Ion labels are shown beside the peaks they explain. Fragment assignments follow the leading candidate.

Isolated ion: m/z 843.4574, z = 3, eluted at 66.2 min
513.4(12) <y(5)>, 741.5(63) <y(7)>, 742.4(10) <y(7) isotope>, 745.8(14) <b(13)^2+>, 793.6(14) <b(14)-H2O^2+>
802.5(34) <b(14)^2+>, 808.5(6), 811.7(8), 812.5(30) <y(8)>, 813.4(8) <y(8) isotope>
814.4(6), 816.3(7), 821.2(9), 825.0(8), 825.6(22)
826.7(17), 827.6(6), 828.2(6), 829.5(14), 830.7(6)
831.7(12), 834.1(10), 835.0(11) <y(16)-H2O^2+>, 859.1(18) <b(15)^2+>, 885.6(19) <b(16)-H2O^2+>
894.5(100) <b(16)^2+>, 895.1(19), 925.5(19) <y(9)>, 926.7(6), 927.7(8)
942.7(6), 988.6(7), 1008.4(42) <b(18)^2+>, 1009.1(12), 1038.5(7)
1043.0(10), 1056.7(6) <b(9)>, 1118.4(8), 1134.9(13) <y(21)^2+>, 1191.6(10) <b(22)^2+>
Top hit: LM(+15.99)PVKQEVDM(+15.99)SSLILAPMPGVLK - strong, 90%
Mods: oxidation on M2 and oxidation on M10 | Error: +1.6 ppm | Intensity explained: 66% | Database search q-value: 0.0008 | Observed mass: 2527.350 Da

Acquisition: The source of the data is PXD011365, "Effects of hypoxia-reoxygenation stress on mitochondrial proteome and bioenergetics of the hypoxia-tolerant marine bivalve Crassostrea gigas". The sample is from Magallana gigas. The sample: material: gill mitochondria. Proteins were subjected to digestion with trypsin. Precursor fragmentation: CID. Fragment masses are of low resolution, good to about 0.5 m/z.